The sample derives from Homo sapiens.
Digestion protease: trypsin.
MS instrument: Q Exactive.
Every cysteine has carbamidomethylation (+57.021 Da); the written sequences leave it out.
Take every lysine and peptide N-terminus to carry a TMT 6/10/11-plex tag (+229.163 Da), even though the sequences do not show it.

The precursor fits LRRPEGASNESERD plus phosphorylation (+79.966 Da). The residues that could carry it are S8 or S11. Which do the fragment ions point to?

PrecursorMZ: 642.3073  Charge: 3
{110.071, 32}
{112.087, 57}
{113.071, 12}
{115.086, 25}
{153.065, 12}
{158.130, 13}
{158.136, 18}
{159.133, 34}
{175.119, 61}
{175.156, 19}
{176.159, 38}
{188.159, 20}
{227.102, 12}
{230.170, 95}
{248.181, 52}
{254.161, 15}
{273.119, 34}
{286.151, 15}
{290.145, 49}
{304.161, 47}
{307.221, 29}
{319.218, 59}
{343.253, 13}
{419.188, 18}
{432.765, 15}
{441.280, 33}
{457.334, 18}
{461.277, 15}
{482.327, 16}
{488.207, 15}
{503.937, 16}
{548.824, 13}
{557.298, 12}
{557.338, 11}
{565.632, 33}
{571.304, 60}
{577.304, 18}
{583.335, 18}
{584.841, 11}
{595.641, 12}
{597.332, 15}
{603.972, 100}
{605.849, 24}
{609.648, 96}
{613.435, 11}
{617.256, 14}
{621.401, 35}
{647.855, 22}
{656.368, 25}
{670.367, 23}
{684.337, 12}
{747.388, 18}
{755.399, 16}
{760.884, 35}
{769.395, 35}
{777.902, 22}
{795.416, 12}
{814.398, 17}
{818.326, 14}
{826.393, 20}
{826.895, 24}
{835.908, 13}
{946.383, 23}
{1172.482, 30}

S11, not S8, is consistent with b8++ at 548.824, b9++ at 605.849 and b10++ at 670.367. The modification is placed on S11, which gives LRRPEGASNES[+79.9663]ERD.

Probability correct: 99%
Peak labels:
112.09,Imm-R-NH3
230.17,whole tag
273.12,y2-NH3+
290.15,y2+
343.25,b1+
419.19,y3+
432.77,b5-NH3++
441.28,b5++
461.28,b6-NH3++
482.33,b2-NH3+
488.21,y4-H3PO4+
548.82,b8++
597.33,b9-NH3++
605.85,b9++
609.65,p-H3PO4+++
617.26,y5-H3PO4+
670.37,b10++
769.40,b12-H3PO4++
818.33,y7-H3PO4+
946.38,y9-H3PO4+
1172.48,y11-H3PO4+